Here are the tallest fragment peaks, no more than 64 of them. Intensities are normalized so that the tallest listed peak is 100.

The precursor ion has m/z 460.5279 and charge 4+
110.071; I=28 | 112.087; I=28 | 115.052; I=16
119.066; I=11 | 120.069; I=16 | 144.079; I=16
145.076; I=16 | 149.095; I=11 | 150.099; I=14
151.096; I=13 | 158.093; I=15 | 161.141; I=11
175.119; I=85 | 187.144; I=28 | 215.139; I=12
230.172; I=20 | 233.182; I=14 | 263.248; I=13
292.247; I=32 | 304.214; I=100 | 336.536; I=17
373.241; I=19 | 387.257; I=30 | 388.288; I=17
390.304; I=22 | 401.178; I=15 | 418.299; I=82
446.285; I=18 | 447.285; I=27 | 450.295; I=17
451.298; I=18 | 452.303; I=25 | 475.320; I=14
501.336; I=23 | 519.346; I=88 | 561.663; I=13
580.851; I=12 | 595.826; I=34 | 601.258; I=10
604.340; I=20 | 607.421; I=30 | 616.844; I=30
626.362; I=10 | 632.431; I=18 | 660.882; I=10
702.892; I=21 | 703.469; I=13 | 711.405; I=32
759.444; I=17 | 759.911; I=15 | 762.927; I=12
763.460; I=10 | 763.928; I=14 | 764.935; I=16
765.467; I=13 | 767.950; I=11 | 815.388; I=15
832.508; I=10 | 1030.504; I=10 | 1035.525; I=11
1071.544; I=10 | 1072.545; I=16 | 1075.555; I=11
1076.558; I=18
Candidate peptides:
- [TMTpro]-LTIAEERDK[TMTpro]R (0.99)
Elemental formula: C67[13C]14H141N19[15N]4O24; Calculated mass: 1838.0871 Da; Error: -2.5 ppm; Matched intensity: 53%; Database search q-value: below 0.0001; Measured neutral mass: 1838.082 Da; Order taken from the database: E6-D8
Assigned peaks:
112.09  imm(R-NH3)
158.09  y1-NH3
175.12  y1
187.14  internal-TI-CO
215.14  internal-TI
304.21  y2^2
336.54  y5^3
390.30  a1
401.18  internal-ERD
418.30  b1
501.34  b2-H2O
519.35  b2
595.83  y7-NH3^2
604.34  y7^2
607.42  y2
616.84  b8^2
632.43  b3
660.88  y8^2
702.89  y9-NH3^2
703.47  b4
711.41  y9^2
832.51  b5

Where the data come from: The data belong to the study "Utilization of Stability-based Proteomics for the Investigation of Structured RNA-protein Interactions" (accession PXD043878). The sample derives from Homo sapiens. Experimental condition: strain: LNCaP; material: nuclear lysate. Digest: trypsin. Data were collected with HCD fragmentation on Orbitrap Exploris 480.